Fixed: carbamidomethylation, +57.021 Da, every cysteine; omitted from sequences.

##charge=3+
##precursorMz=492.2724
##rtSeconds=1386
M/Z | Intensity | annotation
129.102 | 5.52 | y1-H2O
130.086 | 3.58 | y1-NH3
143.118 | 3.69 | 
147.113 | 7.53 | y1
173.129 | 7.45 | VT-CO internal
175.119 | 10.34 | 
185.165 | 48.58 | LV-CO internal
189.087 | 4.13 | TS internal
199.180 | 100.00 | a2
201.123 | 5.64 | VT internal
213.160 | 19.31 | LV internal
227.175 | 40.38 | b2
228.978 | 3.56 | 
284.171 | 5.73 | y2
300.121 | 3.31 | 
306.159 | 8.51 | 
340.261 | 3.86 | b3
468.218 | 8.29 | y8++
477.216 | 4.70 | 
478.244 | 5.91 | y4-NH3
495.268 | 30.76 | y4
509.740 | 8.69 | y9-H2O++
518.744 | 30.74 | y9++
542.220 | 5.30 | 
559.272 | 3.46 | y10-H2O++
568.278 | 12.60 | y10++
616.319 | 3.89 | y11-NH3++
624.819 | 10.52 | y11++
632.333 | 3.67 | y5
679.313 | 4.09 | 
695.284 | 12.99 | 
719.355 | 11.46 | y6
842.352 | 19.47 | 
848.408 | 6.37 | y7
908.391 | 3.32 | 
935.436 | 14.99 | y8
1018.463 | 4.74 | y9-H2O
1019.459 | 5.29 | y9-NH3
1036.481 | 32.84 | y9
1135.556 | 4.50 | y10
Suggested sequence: LILVTSESHPNHK - 0.99
PTMs: none; Calculated monoisotopic mass: 1473.7940 Da; Precursor error: +0.9 ppm; Explained intensity: 85%; Neutral mass: 1473.795 Da

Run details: Recorded for this sample: organism: Metallosphaera javensis; material: whole cells; treatment: none (host monoculture). The protease here was trypsin. Acquired on Orbitrap Exploris 480 with HCD.